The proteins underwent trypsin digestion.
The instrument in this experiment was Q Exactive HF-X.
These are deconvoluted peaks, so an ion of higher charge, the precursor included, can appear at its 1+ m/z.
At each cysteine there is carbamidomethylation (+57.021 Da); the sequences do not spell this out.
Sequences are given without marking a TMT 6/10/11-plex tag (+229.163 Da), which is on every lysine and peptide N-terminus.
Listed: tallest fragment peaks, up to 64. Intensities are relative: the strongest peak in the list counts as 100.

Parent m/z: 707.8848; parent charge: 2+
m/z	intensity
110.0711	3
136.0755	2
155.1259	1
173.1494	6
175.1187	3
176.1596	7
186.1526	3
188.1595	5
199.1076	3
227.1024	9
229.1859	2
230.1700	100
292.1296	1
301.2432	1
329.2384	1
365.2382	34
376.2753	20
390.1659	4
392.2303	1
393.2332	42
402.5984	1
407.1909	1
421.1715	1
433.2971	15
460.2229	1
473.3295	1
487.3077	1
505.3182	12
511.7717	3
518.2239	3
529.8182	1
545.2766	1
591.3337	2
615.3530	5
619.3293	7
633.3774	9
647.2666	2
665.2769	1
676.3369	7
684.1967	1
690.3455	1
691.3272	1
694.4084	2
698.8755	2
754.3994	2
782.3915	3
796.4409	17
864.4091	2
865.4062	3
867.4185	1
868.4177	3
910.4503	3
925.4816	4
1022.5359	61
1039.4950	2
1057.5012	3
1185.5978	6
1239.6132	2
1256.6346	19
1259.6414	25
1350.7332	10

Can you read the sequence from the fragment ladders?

The precursor's neutral mass is 1413.755 Da, given m/z 707.8848 and charge 2+.

The y series goes from the C-terminus, and its starting value is water plus a proton (19.018):
y1 376.2753: +357.2575 = K(+229.16)
y2 505.3182: +129.0429 = E
y3 633.3774: +128.0592 = Q
y4 796.4409: +163.0635 = Y
y5 925.4816: +129.0407 = E
y6 1022.5359: +97.0543 = P
Gap from the last y ion to MH+: 392.23 = Y with the terminal +229.16

The b-ion series, read from the N-terminus, with a start of 1.007 (one proton):
b1 393.2332: +392.2259 = Y with the terminal +229.16
b3 619.3293: +226.0961 = a gap that could be E + P
b4 782.3915: +163.0622 = Y
b5 910.4503: +128.0588 = Q
b6 1039.4950: +129.0447 = E
From: last b ion; to: whole peptide (MH+ - H2O); difference: 357.26 = K(+229.16)

Answer: the peptide is YPEYQEK, with calculated mass 1413.755 Da.

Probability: 0.99
Peak identities:
  136.0755 immonium Y
  199.1076 PE-CO internal
  227.1024 PE internal
  230.1700 whole tag
  292.1296 YQ internal
  365.2382 a1
  376.2753 y1
  390.1659 PEY internal
  393.2332 b1
  421.1715 EYQ internal
  487.3077 y2-H2O
  505.3182 y2
  511.7717 y6^2
  518.2239 PEYQ internal
  591.3337 a3
  619.3293 b3
  633.3774 y3
  647.2666 PEYQE internal
  698.8755 precursor-H2O^2
  754.3994 a4
  782.3915 b4
  796.4409 y4
  910.4503 b5
  925.4816 y5
  1022.5359 y6
  1039.4950 b6